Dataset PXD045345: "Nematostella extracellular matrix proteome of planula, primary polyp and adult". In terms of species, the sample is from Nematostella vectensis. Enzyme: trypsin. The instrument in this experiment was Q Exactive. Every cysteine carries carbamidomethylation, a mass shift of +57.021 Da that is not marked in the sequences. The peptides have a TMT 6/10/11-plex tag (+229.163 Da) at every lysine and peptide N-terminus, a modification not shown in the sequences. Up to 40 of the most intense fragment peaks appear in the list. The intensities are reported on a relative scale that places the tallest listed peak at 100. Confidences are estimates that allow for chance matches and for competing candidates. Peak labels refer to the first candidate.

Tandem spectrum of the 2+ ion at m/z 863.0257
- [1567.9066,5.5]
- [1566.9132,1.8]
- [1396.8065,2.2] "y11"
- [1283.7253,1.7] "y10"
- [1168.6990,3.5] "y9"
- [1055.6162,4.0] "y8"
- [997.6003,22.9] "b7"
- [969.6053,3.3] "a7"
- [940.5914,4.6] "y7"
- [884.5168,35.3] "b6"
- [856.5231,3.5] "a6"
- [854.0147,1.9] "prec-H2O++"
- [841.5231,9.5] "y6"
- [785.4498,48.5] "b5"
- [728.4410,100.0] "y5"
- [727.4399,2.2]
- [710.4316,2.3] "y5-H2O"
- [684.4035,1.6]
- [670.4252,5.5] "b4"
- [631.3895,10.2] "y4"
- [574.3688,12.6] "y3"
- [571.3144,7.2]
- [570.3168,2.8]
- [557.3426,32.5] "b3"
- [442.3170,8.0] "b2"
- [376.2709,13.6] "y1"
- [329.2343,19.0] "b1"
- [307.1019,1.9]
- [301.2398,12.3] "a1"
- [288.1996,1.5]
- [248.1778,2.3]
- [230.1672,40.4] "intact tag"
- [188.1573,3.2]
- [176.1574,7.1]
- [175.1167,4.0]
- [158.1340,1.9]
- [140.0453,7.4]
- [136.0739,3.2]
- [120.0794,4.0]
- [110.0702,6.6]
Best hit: VLDIDVIPGPTK, high, 99%
Mods: only the fixed ones | Molecular formula: C74[13C]8H139N15[15N]2O22 | Monoisotopic mass: 1724.0490 Da | Precursor error: -7.0 ppm | Explained intensity: 86% | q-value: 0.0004 | Protein: AAA+ ATPase domain-containing protein (NEMVEDRAFT_v1g244806, A7SF03) | Taxon: Nematostella vectensis | Measured neutral mass: 1724.037 Da | Order not fixed by the main ion series: P10-T11